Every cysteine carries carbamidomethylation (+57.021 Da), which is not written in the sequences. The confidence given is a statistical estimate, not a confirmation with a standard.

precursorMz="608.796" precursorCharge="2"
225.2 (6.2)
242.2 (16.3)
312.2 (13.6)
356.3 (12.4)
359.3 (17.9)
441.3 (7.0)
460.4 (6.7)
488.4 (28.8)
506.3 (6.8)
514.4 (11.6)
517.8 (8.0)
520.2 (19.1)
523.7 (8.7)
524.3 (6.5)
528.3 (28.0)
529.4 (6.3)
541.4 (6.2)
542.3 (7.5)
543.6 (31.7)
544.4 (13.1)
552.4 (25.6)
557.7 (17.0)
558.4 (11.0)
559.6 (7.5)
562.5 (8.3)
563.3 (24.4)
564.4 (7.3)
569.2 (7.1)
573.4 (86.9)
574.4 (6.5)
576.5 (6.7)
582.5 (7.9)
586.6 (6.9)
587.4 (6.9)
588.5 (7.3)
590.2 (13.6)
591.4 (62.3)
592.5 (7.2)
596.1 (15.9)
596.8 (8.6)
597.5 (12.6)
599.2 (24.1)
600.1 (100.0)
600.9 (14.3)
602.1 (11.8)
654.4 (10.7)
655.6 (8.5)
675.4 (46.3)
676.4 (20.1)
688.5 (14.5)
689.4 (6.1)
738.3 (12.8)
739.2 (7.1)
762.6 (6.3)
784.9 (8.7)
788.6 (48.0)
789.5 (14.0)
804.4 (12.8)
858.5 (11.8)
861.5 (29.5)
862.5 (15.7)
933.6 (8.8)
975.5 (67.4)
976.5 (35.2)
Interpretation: IQNWFSEHR
Estimated probability: 0.99
Cleavages seen: 7 of 8; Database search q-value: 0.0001; Order not fixed by the main ion series: H8-R9
Fragment matches: {"225.2": "b2-NH3", "242.2": "b2", "312.2": "y2", "356.3": "b3", "441.3": "y3", "488.4": "y7++", "524.3": "b4-H2O", "528.3": "y4", "529.4": "y4 M+1", "542.3": "b4", "552.4": "y8++", "600.1": "parent-H2O++", "675.4": "y5", "676.4": "y5 M+1", "861.5": "y6", "862.5": "y6 M+1", "975.5": "y7", "976.5": "y7 M+1"}

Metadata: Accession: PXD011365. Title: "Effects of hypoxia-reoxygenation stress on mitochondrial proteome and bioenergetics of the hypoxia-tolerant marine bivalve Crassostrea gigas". The sample was obtained from Magallana gigas. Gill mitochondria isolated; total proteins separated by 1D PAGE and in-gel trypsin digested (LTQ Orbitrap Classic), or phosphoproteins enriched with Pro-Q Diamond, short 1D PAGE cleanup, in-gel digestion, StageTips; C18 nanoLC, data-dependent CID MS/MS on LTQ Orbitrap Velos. Sample conditions: material: gill mitochondria; extract: phosphoprotein-enriched mitochondrial proteins. The sample was digested using trypsin. Low-resolution MS/MS; allow 0.5 m/z on fragment masses.